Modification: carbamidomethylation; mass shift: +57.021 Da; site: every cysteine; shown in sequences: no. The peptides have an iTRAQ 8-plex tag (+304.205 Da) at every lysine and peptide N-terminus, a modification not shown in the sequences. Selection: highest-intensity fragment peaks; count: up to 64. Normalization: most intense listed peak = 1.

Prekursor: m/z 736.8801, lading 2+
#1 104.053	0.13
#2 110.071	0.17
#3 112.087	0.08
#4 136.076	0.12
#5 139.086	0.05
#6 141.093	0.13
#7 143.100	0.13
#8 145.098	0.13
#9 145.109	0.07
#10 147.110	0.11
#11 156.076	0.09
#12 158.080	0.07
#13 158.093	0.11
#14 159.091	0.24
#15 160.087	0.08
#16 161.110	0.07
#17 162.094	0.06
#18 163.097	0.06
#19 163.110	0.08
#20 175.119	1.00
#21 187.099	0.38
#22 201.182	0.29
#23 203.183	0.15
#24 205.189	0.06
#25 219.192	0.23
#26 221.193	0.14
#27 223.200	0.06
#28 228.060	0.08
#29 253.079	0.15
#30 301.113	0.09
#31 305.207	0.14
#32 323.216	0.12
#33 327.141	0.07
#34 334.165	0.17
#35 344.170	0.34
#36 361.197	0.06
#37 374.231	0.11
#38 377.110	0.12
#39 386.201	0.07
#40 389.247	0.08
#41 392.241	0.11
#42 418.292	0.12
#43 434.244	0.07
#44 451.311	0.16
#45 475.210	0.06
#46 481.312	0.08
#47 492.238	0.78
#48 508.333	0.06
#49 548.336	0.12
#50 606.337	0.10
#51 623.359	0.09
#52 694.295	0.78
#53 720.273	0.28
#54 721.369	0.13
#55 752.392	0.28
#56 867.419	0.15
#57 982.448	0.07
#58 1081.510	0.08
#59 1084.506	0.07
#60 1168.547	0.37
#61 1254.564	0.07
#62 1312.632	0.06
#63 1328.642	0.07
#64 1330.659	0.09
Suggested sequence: SVDDYAETIR, 99%
Chemical formula: C56[13C]7H101N16[15N]O23; Calculated monoisotopic mass: 1471.7461 Da; Explained intensity: 23%; Bonds covered: 6 of 9; Source protein: Spectrin beta chain (C7M84_024728, A0A423U089); Residues: 1639-1648; Species: Penaeus vannamei; Observed mass: 1471.746 Da; Cleavage: one end was not made by the enzyme; Order not shown by the fragments: Y5-E7, T8-I9
Annotation:
y1+ 175.119
y3+ 389.247
y6+ 752.392
y7+ 867.419
y8+ 982.448
y9+ 1081.510
b1+ 392.241
b3+ 606.337
b4+ 721.369
b7+ 1084.506
y1-NH3+ 158.093
immonium R-NH3 112.087
immonium Y 136.076

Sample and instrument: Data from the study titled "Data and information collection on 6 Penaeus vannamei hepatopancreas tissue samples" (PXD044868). This sample is of Penaeus vannamei origin. Sample conditions: material: hepatopancreas; treatment: white spot syndrome virus infection; time: 12 h post infection. The peptides come from proteins digested with trypsin. Measured on Q Exactive HF.